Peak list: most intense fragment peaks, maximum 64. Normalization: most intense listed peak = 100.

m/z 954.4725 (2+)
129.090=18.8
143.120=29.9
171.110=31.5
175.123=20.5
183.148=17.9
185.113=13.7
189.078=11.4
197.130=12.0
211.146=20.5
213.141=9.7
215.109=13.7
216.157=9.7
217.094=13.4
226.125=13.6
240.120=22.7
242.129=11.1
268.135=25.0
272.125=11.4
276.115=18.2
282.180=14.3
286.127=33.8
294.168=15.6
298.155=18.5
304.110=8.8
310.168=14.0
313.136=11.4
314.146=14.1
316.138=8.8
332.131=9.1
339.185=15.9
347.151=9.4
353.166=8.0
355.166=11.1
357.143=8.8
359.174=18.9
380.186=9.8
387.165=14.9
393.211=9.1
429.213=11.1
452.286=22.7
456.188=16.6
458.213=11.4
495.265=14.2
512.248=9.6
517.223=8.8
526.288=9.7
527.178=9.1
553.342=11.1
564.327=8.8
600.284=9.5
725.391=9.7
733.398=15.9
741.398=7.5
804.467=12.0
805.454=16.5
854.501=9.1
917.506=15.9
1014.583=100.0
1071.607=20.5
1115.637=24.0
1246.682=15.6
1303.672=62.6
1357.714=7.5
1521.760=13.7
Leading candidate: AVDTSMGMTPLAGLVMGTR
Assignment confidence: 90%
Modified residues: none
Molecular formula: C79H138N22O26S3
Calculated mass: 1906.9315 Da
Mass error: -0.5 ppm
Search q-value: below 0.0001
Measured neutral mass: 1906.930 Da
Fragment annotation: a2 at 143.120, b2 at 171.110, internal PLA at 282.180, internal GMTP at 387.165, internal PLAGL at 452.286, y7 at 733.398, y9 at 917.506, y10 at 1014.583, y11 at 1115.637, y12 at 1246.682, y13 at 1303.672, y15 at 1521.760

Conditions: Organism(s): Corynebacterium glutamicum ATCC 13032. The sample: strain: ATCC 13032; genotype: wild type; material: cells; medium: glucose minimal medium; time: late exponential phase; treatment: regular iron; dose: 36 µM iron. Proteolysis: trypsin. Instrument of acquisition: TripleTOF 6600.